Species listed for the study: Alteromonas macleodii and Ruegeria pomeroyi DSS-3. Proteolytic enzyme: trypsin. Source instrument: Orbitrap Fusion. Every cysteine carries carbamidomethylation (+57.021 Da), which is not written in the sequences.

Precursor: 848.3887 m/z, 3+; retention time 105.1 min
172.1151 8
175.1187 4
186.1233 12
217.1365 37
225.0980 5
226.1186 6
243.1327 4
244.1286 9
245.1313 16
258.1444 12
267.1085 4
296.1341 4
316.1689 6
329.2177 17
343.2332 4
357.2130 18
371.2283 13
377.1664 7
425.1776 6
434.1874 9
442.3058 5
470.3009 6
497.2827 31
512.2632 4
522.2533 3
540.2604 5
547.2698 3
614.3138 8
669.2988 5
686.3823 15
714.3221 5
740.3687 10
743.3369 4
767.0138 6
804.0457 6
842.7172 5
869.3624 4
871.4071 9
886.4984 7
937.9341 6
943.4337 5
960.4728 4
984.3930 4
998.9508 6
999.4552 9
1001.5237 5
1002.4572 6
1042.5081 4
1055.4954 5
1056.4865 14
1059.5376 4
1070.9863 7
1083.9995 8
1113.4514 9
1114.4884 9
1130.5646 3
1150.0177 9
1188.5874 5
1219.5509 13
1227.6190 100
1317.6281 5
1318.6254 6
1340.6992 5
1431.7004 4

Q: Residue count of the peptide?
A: Number of residues: 22.

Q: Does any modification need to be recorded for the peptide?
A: The answer is no.

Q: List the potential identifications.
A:
  MIASHEAEDELEEVREQLGKDD (prob. 0.99)

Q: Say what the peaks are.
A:
m/z 217.1365: a2+
m/z 245.1313: b2+
m/z 296.1341: int ASH
m/z 316.1689: b3+
m/z 377.1664: y3+
m/z 425.1776: int ASHE
m/z 434.1874: y4+
m/z 512.2632: a5+
m/z 522.2533: b5-H2O+
m/z 540.2604: b5+
m/z 547.2698: y5+
m/z 669.2988: b6+
m/z 743.3369: y19+++
m/z 767.0138: y20+++
m/z 842.7172: parent-NH3+++
m/z 937.9341: y16++
m/z 960.4728: y8+
m/z 998.9508: b17++
m/z 999.4552: b17++ iso1
m/z 1002.4572: y17++
m/z 1042.5081: y9-NH3+
m/z 1055.4954: b18++
m/z 1059.5376: y9+
m/z 1070.9863: y18++
m/z 1083.9995: b19++
m/z 1113.4514: b10+
m/z 1114.4884: y19++
m/z 1150.0177: y20++
m/z 1188.5874: y10+
m/z 1317.6281: y11+
m/z 1318.6254: y11+ iso1